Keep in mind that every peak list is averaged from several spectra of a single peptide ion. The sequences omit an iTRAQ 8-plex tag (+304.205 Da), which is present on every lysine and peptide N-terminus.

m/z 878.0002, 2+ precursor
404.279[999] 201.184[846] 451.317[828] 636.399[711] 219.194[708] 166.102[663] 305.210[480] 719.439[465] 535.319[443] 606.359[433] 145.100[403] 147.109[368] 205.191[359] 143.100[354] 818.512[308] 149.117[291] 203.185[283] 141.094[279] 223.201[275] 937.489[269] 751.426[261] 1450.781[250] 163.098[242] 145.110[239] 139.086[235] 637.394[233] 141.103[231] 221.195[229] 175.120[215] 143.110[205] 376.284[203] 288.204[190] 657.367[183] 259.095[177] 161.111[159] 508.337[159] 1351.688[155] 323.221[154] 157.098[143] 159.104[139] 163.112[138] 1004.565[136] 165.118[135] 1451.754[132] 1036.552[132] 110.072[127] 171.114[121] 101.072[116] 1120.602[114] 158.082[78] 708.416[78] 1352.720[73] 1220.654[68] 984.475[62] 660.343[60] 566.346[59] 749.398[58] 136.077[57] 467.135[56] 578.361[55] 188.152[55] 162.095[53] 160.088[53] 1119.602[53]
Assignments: {"404.279": "b1", "451.317": "y1", "636.399": "y4", "305.210": "whole tag", "719.439": "b4", "535.319": "b2", "606.359": "b3", "818.512": "b5", "937.489": "y7", "751.426": "y5", "637.394": "y4+i", "376.284": "a1", "508.337": "y2", "1351.688": "y11", "1004.565": "b7", "1036.552": "y8", "1220.654": "y10", "578.361": "a3", "1119.602": "b8"}
Sequences that fit: {"VMALVGEN[+0.9840]GAGK": 0.99}
Modified residues: deamidation on N8 | Molecular formula: C62[13C]14H131N19[15N]2O23S | Protein match: Ribose import ATP-binding protein RbsA (rbsA, P04983) | Residues: 32-43 | Species: Escherichia coli | Stretches of unproven order: G6-E7, G9-A10

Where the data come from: The specimen is from Escherichia coli. The data were collected using HCD fragmentation.